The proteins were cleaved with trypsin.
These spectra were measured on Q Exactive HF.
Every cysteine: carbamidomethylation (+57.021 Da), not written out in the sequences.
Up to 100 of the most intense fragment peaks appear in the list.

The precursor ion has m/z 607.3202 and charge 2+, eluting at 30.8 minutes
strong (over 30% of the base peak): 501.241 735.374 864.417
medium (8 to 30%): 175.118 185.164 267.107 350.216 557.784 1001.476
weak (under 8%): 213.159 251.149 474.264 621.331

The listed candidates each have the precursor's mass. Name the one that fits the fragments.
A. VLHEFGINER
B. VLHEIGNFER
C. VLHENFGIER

Option C. Count of matched b and y ions: 8 for A, 8 for B and 10 for C.

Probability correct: 99%
Peak assignments:
501.241 → y8(2+)
864.417 → y7
735.374 → y6
1001.476 → y8
350.216 → b3
185.164 → a2
175.118 → y1
557.784 → y9(2+)
267.107 → int. HE
621.331 → y5
474.264 → y4
213.159 → b2
251.149 → int. LH